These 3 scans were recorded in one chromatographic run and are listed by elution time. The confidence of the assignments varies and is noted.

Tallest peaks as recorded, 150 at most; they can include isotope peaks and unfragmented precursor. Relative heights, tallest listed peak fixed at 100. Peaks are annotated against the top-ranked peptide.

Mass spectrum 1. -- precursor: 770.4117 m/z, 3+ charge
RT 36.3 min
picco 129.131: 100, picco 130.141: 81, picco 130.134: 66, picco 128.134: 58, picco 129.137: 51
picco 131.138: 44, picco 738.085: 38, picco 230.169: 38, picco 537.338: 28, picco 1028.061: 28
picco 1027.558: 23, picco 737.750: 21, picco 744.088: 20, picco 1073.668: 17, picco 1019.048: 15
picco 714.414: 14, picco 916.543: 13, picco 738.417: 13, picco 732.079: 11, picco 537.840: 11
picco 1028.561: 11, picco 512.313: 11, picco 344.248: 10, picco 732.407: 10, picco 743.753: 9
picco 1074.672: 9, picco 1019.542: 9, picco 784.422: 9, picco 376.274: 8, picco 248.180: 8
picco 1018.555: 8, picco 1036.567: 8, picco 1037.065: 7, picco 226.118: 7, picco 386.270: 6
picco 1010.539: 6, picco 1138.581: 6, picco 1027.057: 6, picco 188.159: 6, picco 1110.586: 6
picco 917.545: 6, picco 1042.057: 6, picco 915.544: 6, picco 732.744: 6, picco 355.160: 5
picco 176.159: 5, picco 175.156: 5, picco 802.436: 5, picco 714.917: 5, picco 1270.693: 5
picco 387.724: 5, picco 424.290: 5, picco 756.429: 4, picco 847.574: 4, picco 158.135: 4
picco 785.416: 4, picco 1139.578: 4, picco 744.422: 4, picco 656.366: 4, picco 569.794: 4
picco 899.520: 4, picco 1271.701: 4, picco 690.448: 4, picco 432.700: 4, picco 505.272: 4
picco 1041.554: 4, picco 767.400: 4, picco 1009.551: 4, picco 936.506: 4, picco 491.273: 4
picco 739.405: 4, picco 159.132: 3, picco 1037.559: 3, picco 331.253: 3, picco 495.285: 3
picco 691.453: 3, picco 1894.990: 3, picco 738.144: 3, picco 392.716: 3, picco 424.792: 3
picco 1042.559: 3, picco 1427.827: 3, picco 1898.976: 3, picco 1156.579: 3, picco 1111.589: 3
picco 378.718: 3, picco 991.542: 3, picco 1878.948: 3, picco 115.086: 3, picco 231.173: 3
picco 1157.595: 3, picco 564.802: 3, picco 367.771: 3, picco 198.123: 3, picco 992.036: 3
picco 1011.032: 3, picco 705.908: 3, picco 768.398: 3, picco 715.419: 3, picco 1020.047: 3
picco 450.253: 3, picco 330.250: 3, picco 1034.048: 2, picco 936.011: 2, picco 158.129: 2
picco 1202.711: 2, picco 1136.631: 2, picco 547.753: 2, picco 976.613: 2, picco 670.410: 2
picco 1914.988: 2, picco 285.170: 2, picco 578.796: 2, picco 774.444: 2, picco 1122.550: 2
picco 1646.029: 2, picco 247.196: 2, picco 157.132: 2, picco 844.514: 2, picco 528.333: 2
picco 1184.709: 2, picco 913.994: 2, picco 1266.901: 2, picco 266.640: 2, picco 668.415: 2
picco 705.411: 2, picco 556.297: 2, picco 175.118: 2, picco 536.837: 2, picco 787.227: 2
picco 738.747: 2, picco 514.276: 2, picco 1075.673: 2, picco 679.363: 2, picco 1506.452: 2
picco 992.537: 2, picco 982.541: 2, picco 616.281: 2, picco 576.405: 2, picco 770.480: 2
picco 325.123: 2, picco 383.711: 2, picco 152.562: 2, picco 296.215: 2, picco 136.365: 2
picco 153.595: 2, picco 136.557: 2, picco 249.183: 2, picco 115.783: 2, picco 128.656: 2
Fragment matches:
  376.274 y1 +K[TMT6plex]
  847.574 y3 +NK[TMT6plex]
  424.290 y3++
  976.613 y4 +E
  1073.668 y5 +P
  537.338 y5++
  1202.711 y6 +E
  1427.827 y8 +PQ
  714.414 y8++
  386.270 b1 +[TMT6plex]-R
  528.333 y5-H2O++
  1184.709 y6-H2O
  705.411 y8-H2O++
  705.908 y8-NH3++
  512.313 b3-H3PO4
  285.170 b4-H3PO4++
  656.366 b5-H3PO4
  784.422 b6-H3PO4
  392.716 b6-H3PO4++
  432.700 b6-H2O++
  505.272 b8-H3PO4++
  1138.581 b9-H3PO4
  569.794 b9-H3PO4++
  737.750 precursor-H3PO4+++
  355.160 internal-PQE
  230.169 cleaved tag
  128.134 tag reporter
  129.131 tag reporter
  129.137 tag reporter
  130.134 tag reporter
  130.141 tag reporter
  131.138 tag reporter
  231.173 cleaved tag 13C
  424.792 y3++ 13C
  537.840 y5++ 13C
  714.917 y8++ 13C
  715.419 y8++ 13C2
  738.085 precursor-H3PO4+++ 13C
  738.417 precursor-H3PO4+++ 13C2
  738.747 precursor-H3PO4+++ 13C3
  1074.672 y5 13C
  1075.673 y5 13C2
  1139.578 b9-H3PO4 13C
Plausible peptides: {"[TMT6plex]-RGS[Phospho]GSQPQEPENK[TMT6plex]K[TMT6plex]": "fairly high", "[TMT6plex]-RGSGS[Phospho]QPQEPENK[TMT6plex]K[TMT6plex]": "very low"}
The peaks do not settle the modification site.

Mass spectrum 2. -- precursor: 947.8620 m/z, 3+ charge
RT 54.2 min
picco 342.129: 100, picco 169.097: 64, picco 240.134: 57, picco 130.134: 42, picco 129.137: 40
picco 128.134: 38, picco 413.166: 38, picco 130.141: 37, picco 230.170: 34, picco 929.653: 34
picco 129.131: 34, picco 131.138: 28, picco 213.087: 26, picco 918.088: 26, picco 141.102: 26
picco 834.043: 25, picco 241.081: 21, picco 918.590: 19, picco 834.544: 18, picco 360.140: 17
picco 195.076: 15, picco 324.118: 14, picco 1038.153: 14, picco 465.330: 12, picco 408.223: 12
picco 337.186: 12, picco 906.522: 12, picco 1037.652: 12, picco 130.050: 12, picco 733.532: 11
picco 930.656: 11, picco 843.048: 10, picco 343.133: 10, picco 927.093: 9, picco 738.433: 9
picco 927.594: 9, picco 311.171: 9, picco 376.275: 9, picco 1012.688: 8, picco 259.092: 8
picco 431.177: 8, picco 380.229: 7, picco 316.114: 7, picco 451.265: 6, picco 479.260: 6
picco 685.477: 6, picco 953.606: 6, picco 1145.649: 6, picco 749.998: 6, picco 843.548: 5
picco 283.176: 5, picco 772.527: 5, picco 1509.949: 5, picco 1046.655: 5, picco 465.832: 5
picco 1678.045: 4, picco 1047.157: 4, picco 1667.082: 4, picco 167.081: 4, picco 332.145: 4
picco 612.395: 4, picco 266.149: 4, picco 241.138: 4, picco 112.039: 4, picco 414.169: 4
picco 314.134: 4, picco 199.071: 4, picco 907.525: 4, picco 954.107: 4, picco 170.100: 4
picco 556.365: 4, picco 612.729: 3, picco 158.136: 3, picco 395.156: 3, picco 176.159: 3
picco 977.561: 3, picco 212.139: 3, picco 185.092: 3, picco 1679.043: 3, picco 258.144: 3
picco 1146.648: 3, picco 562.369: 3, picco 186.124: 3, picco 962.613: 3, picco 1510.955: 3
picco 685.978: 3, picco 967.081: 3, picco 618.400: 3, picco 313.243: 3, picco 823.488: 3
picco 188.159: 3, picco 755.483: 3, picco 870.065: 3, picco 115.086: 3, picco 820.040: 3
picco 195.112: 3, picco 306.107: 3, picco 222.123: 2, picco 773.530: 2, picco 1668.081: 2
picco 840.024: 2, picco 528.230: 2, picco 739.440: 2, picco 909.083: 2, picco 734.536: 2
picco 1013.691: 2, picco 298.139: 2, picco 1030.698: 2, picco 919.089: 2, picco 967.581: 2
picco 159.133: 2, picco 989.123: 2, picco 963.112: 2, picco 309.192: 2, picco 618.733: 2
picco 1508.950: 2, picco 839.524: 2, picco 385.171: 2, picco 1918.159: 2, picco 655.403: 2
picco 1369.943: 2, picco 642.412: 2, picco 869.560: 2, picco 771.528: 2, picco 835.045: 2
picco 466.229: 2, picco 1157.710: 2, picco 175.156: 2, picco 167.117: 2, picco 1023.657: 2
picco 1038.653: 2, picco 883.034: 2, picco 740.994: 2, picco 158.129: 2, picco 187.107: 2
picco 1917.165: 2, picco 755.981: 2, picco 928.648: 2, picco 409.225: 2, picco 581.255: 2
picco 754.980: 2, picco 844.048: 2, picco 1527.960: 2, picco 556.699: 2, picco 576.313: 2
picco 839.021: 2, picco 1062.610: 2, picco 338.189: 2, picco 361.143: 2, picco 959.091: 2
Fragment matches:
  376.275 y1 +K[TMT6plex]
  733.532 y2 +K[TMT6plex]
  929.653 y4 +PV
  465.330 y4++
  883.034 y9++
  967.081 y11++ +PA
  259.092 b2 +[Acetyl]-SE
  360.140 b3 +T
  431.177 b4 +A
  528.230 b5 +P
  1012.688 y5-H3PO4
  1369.943 y6-H3PO4
  685.477 y6-H3PO4++
  749.998 y7-H3PO4++
  1667.082 y9-H3PO4
  834.043 y9-H3PO4++
  869.560 y10-H3PO4++
  918.088 y11-H3PO4++
  953.606 y12-H3PO4++
  989.123 y13-H3PO4++
  1037.652 y14-H3PO4++
  241.081 b2-H2O
  342.129 b3-H2O
  413.166 b4-H2O
  581.255 b6-H2O
  332.145 a3
  141.102 internal-AP-CO
  169.097 internal-AP
  240.134 internal-APA
  266.149 internal-PAP
  298.139 internal-PAE
  311.171 internal-APAA
  337.186 internal-PAAP
  408.223 internal-PAAPA
  466.229 internal-PAPAE
  479.260 internal-PAAPAA
  823.488 internal-PAPAEK[TMT6plex]
  230.170 cleaved tag
  128.134 tag reporter
  129.131 tag reporter
  129.137 tag reporter
  130.134 tag reporter
  130.141 tag reporter
  131.138 tag reporter
  170.100 internal-AP 13C
  241.138 internal-APA 13C
  338.189 internal-PAAP 13C
  343.133 b3-H2O 13C
  361.143 b3 13C
  409.225 internal-PAAPA 13C
  414.169 b4-H2O 13C
  465.832 y4++ 13C
  685.978 y6-H3PO4++ 13C
  734.536 y2 13C
  834.544 y9-H3PO4++ 13C
  835.045 y9-H3PO4++ 13C2
  870.065 y10-H3PO4++ 13C
  918.590 y11-H3PO4++ 13C
  919.089 y11-H3PO4++ 13C2
  930.656 y4 13C
  954.107 y12-H3PO4++ 13C
  967.581 y11++ 13C
  1013.691 y5-H3PO4 13C
  1038.153 y14-H3PO4++ 13C
  1038.653 y14-H3PO4++ 13C2
  1668.081 y9-H3PO4 13C
Plausible peptides: {"[Acetyl]-SETAPAAPAAPAPAEK[TMT6plex]T[Phospho]PVK[TMT6plex]K[TMT6plex]": "high"}

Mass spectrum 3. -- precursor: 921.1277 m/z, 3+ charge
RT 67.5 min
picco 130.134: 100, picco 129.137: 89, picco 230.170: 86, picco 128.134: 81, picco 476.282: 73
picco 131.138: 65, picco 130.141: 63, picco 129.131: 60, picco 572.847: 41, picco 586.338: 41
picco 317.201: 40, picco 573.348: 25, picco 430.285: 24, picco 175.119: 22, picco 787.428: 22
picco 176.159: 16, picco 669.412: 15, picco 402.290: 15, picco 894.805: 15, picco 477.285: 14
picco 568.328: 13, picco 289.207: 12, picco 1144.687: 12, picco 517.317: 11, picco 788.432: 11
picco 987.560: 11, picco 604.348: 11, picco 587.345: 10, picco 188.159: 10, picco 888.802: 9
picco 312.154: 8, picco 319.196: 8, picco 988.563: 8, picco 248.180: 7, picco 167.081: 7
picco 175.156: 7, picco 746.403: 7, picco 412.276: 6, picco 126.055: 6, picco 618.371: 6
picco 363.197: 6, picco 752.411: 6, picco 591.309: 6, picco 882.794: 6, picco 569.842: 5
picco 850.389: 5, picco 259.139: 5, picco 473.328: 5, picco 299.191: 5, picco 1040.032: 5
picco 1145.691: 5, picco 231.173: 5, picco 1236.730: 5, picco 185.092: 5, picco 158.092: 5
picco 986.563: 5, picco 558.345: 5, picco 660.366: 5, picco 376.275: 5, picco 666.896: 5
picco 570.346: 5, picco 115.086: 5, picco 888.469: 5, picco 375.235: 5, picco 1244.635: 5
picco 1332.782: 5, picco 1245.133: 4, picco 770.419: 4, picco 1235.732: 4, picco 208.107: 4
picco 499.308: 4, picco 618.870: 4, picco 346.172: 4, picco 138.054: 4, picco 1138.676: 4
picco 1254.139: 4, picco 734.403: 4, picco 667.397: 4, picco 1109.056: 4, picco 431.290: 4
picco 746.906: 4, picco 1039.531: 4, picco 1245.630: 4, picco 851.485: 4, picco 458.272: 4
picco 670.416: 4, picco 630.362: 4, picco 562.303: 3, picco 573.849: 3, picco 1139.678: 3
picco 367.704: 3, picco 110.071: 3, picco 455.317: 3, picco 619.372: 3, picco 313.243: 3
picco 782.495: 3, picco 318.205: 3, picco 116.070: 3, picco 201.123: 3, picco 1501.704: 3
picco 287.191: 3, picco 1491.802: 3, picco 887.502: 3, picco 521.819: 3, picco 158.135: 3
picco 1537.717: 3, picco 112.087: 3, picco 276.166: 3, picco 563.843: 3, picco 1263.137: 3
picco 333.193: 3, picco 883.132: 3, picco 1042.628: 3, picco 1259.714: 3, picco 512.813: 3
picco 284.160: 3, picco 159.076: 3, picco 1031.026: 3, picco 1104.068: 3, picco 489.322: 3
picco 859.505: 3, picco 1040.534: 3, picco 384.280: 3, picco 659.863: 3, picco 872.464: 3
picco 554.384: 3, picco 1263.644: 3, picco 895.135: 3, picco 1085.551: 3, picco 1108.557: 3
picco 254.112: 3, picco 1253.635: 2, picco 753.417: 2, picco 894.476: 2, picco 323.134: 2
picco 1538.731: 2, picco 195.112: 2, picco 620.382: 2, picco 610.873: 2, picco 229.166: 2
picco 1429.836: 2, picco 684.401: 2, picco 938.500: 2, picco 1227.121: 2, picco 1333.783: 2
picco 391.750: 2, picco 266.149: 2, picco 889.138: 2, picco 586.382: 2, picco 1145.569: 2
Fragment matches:
  175.119 y1 +R
  276.166 y2 +T
  363.197 y3 +S
  476.282 y4 +L
  591.309 y5 +D
  787.428 y7 +PV
  1144.687 y8 +K[TMT6plex]
  572.847 y8++
  1259.714 y9 +D
  630.362 y9++
  1491.802 y11 +TM
  746.403 y11++
  1039.531 y17++
  317.201 b1 +[TMT6plex]-S
  430.285 b2 +I
  517.317 b3 +S
  158.092 y1-NH3
  259.139 y2-NH3
  346.172 y3-NH3
  458.272 y4-H2O
  563.843 y8-H2O++
  1031.026 y17-NH3++
  412.276 b2-H2O
  499.308 b3-H2O
  586.338 b4-H3PO4
  770.419 b6-H3PO4
  850.389 b6-H2O
  289.207 a1
  402.290 a2
  489.322 a3
  888.469 precursor-H3PO4+++
  167.081 internal-PS-H2O
  185.092 internal-PS
  201.123 internal-IS
  266.149 internal-PSV-H2O
  284.160 internal-PSV
  312.154 internal-PVD
  455.317 internal-K[TMT6plex]P
  554.384 internal-K[TMT6plex]PV
  570.346 internal-DK[TMT6plex]P
  669.412 internal-DK[TMT6plex]PV
  112.087 immonium R-NH3
  230.170 cleaved tag
  128.134 tag reporter
  129.131 tag reporter
  129.137 tag reporter
  130.134 tag reporter
  130.141 tag reporter
  131.138 tag reporter
  231.173 cleaved tag 13C
  318.205 b1 13C
  431.290 b2 13C
  477.285 y4 13C
  573.348 y8++ 13C
  573.849 y8++ 13C2
  587.345 b4-H3PO4 13C
  670.416 internal-DK[TMT6plex]PV 13C
  746.906 y11++ 13C
  788.432 y7 13C
  888.802 precursor-H3PO4+++ 13C
  889.138 precursor-H3PO4+++ 13C2
  1040.032 y17++ 13C
  1040.534 y17++ 13C2
  1145.691 y8 13C
Plausible peptides: {"[TMT6plex]-SISS[Phospho]PSVSSETMDK[TMT6plex]PVDLSTR": "very low", "[TMT6plex]-SISSPSVS[Phospho]SETMDK[TMT6plex]PVDLSTR": "very low", "[TMT6plex]-SISSPSVSS[Phospho]ETMDK[TMT6plex]PVDLSTR": "very low", "[TMT6plex]-SISSPS[Phospho]VSSETMDK[TMT6plex]PVDLSTR": "very low"}
The peaks do not settle the modification site.

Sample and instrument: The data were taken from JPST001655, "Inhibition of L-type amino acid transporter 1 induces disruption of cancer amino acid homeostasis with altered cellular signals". Species of origin: Homo sapiens. Sample details: material: biliary tract cancer cells; strain: KKU-213; time: 30 min; extract: Fe(III)-IMAC phosphopeptide enrichment. Enzymatic digestion was performed using trypsin. Data acquired on Q Exactive.